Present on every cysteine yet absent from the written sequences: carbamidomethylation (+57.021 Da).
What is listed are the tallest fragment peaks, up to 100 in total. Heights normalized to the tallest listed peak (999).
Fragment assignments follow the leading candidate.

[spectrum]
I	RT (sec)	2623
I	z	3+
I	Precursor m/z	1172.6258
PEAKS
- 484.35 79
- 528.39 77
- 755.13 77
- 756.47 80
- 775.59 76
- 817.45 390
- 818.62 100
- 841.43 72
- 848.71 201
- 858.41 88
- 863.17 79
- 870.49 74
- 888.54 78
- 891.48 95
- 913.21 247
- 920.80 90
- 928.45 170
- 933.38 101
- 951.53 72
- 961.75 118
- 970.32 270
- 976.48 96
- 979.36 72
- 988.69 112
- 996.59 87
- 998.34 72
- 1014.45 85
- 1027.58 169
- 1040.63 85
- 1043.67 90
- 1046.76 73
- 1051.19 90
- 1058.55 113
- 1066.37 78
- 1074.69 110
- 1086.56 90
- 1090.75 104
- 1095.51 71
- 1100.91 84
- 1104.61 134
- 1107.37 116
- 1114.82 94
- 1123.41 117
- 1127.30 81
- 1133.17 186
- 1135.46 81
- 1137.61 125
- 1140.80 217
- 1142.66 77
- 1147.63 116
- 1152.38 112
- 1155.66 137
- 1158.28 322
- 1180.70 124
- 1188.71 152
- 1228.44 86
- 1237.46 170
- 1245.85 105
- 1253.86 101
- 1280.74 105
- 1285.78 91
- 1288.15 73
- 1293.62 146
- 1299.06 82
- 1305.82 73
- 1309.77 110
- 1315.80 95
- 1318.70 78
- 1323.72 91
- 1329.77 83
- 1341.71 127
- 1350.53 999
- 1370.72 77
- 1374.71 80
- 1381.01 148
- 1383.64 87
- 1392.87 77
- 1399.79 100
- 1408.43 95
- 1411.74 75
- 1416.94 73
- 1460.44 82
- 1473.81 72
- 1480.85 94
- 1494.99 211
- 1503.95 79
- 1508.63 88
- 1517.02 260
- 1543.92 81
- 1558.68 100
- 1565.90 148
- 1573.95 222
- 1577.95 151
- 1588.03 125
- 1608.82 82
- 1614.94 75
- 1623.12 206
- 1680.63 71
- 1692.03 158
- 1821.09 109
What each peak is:
y24++	1350.53
b7	817.45
b16++	970.32
y27++	1517.02
b15++	913.21
y11	1140.80
b26++	1494.99
b29++	1623.12
b14++	848.71
y9	928.45
y22++	1237.46
y10	1027.58
y16	1692.03
b20++	1188.71
y15	1577.95
b24++	1381.01
y23++	1293.62
b10	1180.70
b11	1309.77
y17	1821.09
y12	1253.86
b7 iso1	818.62
y14	1480.85
b9	1043.67
y7	756.47
b4	484.35
y5	528.39
Candidate: IVRDAFDIIHERTEENPVQILVTAVENAAPR (confidence 99%)
PTMs: none; Chemical formula: C154H251N45O49; Calculated monoisotopic mass: 3514.8532 Da; Share of listed intensity explained: 42%; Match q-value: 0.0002; Order not shown by the fragments: I1-D4, A5-D7, R12-E14, V18-Q19, T23-A24, V25-E26, N27-A29, P30-R31

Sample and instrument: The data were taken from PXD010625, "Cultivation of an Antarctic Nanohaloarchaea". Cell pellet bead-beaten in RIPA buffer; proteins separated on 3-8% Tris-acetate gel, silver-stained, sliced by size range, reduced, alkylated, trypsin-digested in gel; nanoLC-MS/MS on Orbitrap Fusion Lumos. Sample details: run type: fraction series; organism: Candidatus Nanohaloarchaeum antarcticus with Halorubrum lacusprofundi (enrichment co-culture); material: cells (whole cell protein extract); extract: SDS-PAGE gel slice, in-gel trypsin digest; fraction: gel slice below 52 kDa. For digestion, trypsin was used. MS used: Orbitrap Fusion Lumos. Low-resolution MS/MS; allow 0.5 m/z on fragment masses.